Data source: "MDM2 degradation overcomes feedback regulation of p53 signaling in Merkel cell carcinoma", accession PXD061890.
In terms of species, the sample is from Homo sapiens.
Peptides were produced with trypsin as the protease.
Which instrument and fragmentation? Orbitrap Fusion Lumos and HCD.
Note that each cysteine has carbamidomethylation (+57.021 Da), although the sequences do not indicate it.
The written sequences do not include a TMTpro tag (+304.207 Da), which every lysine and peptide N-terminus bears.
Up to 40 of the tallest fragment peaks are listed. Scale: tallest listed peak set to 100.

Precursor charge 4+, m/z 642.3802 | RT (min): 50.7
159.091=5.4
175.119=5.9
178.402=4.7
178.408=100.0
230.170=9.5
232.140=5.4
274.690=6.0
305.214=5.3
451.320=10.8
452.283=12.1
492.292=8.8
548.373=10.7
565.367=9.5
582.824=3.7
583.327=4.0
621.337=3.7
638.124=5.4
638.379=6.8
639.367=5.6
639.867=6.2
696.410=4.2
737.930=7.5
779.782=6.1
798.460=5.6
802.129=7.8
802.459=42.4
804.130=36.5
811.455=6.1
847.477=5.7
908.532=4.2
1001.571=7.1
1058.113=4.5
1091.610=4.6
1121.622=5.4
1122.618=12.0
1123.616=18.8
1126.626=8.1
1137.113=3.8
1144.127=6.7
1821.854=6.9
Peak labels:
* 175.119 = y(1) +R
* 232.140 = y(2) +G
* 492.292 = y(4) +FL
* 621.337 = y(5) +E
* 908.532 = y(10)^2+
* 1001.571 = y(11)^2+ +W
* 1058.113 = y(12)^2+ +I
* 452.283 = b(1) +F
* 565.367 = b(2) +I
* 847.477 = b(4)-H2O
* 638.124 = parent-NH3^4+
* 159.091 = imm. W
* 305.214 = tag ion
* 638.379 = parent-NH3^4+ isotope
Top candidate: FIWNSEKKEFLGR
How sure: high, 99%
Precursor mass error: +1.1 ppm
Intensity explained: 21%
Source protein: Sodium/potassium-transporting ATPase subunit beta-1 (ATP1B1, P05026)